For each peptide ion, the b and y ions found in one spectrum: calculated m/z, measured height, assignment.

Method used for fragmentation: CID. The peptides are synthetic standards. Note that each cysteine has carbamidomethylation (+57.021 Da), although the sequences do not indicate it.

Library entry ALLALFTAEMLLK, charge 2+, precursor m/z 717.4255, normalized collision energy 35
260.20 (105) [y2]
298.21 (105) [b3]
369.25 (263) [b4]
373.28 (53) [y3]
482.33 (315) [b5]
504.32 (210) [y4]
625.36 (210) [y11(2+)]
629.40 (473) [b6]
633.36 (526) [y5]
681.91 (53) [y12(2+)]
704.40 (315) [y6]
730.45 (105) [b7]
801.49 (158) [b8]
805.45 (421) [y7]
930.53 (105) [b9]
952.52 (999) [y8]
1061.57 (158) [b10]
1065.60 (473) [y9]
1136.64 (210) [y10]
1174.65 (473) [b11]
1249.72 (53) [y11]
1287.74 (263) [b12]

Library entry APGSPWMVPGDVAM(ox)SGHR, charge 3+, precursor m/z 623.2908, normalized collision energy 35
302.14 (20) [y5(2+)]
312.18 (20) [y2]
313.15 (120) [b4]
337.66 (50) [y6(2+)]
369.20 (70) [y3]
387.19 (70) [y7(2+)]
444.70 (20) [y8(2+)]
456.23 (110) [y4]
473.21 (10) [y9(2+)]
521.74 (579) [y10(2+)]
571.27 (90) [y11(2+)]
596.28 (140) [b6]
603.27 (260) [y5]
636.79 (30) [y12(2+)]
674.30 (160) [y6]
727.32 (90) [b7]
729.83 (50) [y13(2+)]
773.37 (40) [y7]
778.36 (999) [y14(2+)]
821.88 (60) [y15(2+)]
826.39 (250) [b8]
847.38 (50) [b17(2+)]
850.39 (240) [y16(2+)]
888.40 (50) [y8]
945.42 (30) [y9]
1042.47 (230) [y10]
1095.49 (100) [b11]
1141.54 (10) [y11]
1194.56 (30) [b12]
1265.60 (10) [b13]

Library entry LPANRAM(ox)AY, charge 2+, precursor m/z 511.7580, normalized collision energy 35
182.08 (30) [y1]
211.14 (40) [b2]
253.12 (60) [y2]
385.70 (90) [b7(2+)]
396.22 (10) [b4]
400.15 (30) [y3]
421.22 (140) [b8(2+)]
455.22 (999) [y8(2+)]
471.19 (10) [y4]
552.33 (30) [b5]
623.36 (40) [b6]
741.33 (40) [y6]
770.40 (90) [b7]
812.37 (150) [y7]
841.43 (30) [b8]
909.42 (60) [y8]

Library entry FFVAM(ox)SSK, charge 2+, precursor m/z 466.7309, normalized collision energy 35
295.14 (440) [b2]
319.66 (10) [y6(2+)]
321.18 (30) [y3]
394.21 (110) [b3]
539.25 (290) [y5]
612.29 (10) [b5]
638.32 (999) [y6]
699.32 (10) [b6]
785.39 (60) [y7]
786.35 (40) [b7]

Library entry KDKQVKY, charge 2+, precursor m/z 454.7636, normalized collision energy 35
182.08 (90) [y1]
244.13 (80) [b2]
310.18 (90) [y2]
333.20 (10) [y5(2+)]
364.23 (999) [b6(2+)]
372.22 (30) [b3]
390.72 (30) [y6(2+)]
409.24 (70) [y3]
500.28 (30) [b4]
537.30 (70) [y4]
599.35 (250) [b5]
665.40 (120) [y5]
727.45 (110) [b6]
780.43 (160) [y6]

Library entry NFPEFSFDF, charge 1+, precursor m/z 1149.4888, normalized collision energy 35
488.21 (10) [b4]
635.28 (60) [b5]
662.28 (60) [y5]
722.31 (60) [b6]
869.38 (100) [b7]
888.38 (999) [y7]
984.41 (180) [b8]
1035.45 (70) [y8]

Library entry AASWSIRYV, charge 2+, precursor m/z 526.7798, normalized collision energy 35
230.11 (72) [b3]
275.67 (14) [y4(2+)]
281.15 (290) [y2]
386.71 (58) [b7(2+)]
412.23 (101) [y6(2+)]
416.19 (116) [b4]
437.25 (348) [y3]
455.74 (724) [y7(2+)]
468.24 (319) [b8(2+)]
491.26 (43) [y8(2+)]
503.22 (246) [b5]
550.33 (376) [y4]
616.31 (72) [b6]
637.37 (999) [y5]
772.41 (507) [b7]
823.45 (261) [y6]
910.48 (304) [y7]
935.47 (217) [b8]